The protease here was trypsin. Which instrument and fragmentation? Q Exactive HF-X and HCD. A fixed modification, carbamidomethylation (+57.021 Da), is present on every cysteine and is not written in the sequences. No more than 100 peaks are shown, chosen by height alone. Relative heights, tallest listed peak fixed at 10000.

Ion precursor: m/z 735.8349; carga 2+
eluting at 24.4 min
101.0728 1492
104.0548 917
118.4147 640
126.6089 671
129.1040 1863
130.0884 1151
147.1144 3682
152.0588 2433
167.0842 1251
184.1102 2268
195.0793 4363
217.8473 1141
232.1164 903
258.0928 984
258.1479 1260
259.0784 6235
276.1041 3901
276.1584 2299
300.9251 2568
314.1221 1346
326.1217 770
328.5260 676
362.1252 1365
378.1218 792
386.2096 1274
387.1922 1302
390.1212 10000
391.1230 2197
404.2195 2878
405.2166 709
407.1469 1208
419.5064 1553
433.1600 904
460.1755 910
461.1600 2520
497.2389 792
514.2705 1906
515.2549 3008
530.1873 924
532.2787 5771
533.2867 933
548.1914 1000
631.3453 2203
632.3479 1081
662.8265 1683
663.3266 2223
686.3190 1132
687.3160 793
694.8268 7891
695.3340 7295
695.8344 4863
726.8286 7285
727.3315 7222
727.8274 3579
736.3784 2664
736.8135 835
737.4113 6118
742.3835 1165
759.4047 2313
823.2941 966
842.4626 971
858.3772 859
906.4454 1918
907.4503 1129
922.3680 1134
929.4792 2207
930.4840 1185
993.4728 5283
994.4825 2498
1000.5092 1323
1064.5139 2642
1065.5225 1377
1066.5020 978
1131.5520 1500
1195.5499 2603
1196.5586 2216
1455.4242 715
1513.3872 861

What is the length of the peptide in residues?
Residue count: 12.

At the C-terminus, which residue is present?
The residue is lysine (K).

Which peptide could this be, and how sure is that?
QM[Oxidation]MASM[Oxidation]QVQQEK, probability 0.99

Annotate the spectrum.
147.1144 [y1+], 276.1584 [y2+], 404.2195 [y3+], 532.2787 [y4+], 631.3453 [y5+], 759.4047 [y6+], 906.4454 [y7+], 993.4728 [y8+], 497.2389 [y8++], 1064.5139 [y9+], 1195.5499 [y10+], 276.1041 [b2+], 407.1469 [b3+], 129.1040 [y1-H2O+], 130.0884 [y1-NH3+], 258.1479 [y2-H2O+], 386.2096 [y3-H2O+], 387.1922 [y3-NH3+], 514.2705 [y4-H2O+], 515.2549 [y4-NH3+], 742.3835 [y6-NH3+], 929.4792 [y8-CH4SO+], 1000.5092 [y9-CH4SO+], 1131.5520 [y10-CH4SO+], 258.0928 [b2-H2O+], 259.0784 [b2-NH3+], 390.1212 [b3-NH3+], 460.1755 [b4-H2O+], 461.1600 [b4-NH3+], 548.1914 [b5-NH3+], 823.2941 [b7-NH3+], 922.3680 [b8-NH3+], 101.0728 [a1+], 726.8286 [p-H2O++], 104.0548 [imm(M)], 391.1230 [b3-NH3+ M+1], 533.2867 [y4+ M+1], 632.3479 [y5+ M+1], 727.3315 [p-H2O++ M+1], 727.8274 [p-H2O++ M+2], 907.4503 [y7+ M+1], 930.4840 [y8-CH4SO+ M+1], 994.4825 [y8+ M+1], 1065.5225 [y9+ M+1], 1196.5586 [y10+ M+1]

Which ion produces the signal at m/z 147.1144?
Peak at m/z 147.1144, assigned y1+: the last residue (K), charge 1+.

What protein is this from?
UPF0154 protein CKN69_09320 (CKN69_09320, A0A2R8A0C9, Carnobacterium divergens), residues 62 to 73 (shared; other genes: 1).

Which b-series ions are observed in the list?
b2 and b3.

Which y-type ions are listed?
y1, y2, y3, y4, y5, y6, y7, y8, y9 and y10.